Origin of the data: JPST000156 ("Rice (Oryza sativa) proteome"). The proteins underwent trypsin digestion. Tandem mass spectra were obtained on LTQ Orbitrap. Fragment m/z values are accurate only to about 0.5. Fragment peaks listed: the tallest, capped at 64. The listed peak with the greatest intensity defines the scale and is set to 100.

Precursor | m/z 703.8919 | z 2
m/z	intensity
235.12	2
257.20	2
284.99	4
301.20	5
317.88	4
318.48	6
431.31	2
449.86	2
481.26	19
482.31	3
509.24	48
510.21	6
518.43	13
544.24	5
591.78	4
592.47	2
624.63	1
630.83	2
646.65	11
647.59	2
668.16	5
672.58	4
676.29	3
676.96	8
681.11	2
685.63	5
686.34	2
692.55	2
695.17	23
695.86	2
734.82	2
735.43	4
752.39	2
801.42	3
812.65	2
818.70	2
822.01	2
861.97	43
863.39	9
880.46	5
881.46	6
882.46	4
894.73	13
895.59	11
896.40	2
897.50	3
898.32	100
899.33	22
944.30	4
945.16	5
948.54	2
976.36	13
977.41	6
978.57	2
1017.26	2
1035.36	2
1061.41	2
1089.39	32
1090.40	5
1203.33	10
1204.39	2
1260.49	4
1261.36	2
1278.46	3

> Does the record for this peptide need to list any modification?
Yes, record cyclisation to pyroglutamate on the N-terminus.

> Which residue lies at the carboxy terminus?
That is lysine (K).

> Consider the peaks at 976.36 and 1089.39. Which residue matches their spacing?
Gap 113.03: leucine or isoleucine (L/I), residue mass 113.08.

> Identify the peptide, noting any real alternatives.
[-17.0265]-QLFHPEQLINGK [firm]

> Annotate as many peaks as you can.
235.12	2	?
257.20	2	?
284.99	4	?
301.20	5	?
317.88	4	y_3
318.48	6	?
431.31	2	?
449.86	2	?
481.26	19	a_4
482.31	3	?
509.24	48	b_4
510.21	6	b_4 M+1
518.43	13	y_9++
544.24	5	y_5
591.78	4	y_10++
592.47	2	?
624.63	1	?
630.83	2	?
646.65	11	?
647.59	2	?
668.16	5	?
672.58	4	?
676.29	3	?
676.96	8	?
681.11	2	?
685.63	5	?
686.34	2	?
692.55	2	?
695.17	23	?
695.86	2	?
734.82	2	?
735.43	4	b_6
752.39	2	?
801.42	3	y_7
812.65	2	?
818.70	2	?
822.01	2	?
861.97	43	?
863.39	9	b_7
880.46	5	y_8-H2O
881.46	6	y_8-NH3
882.46	4	y_8-NH3 M+1
894.73	13	?
895.59	11	?
896.40	2	?
897.50	3	?
898.32	100	y_8
899.33	22	y_8 M+1
944.30	4	?
945.16	5	?
948.54	2	?
976.36	13	b_8
977.41	6	b_8 M+1
978.57	2	?
1017.26	2	?
1035.36	2	?
1061.41	2	?
1089.39	32	b_9
1090.40	5	b_9 M+1
1203.33	10	b_10
1204.39	2	b_10 M+1
1260.49	4	b_11
1261.36	2	b_11 M+1
1278.46	3	y_11-NH3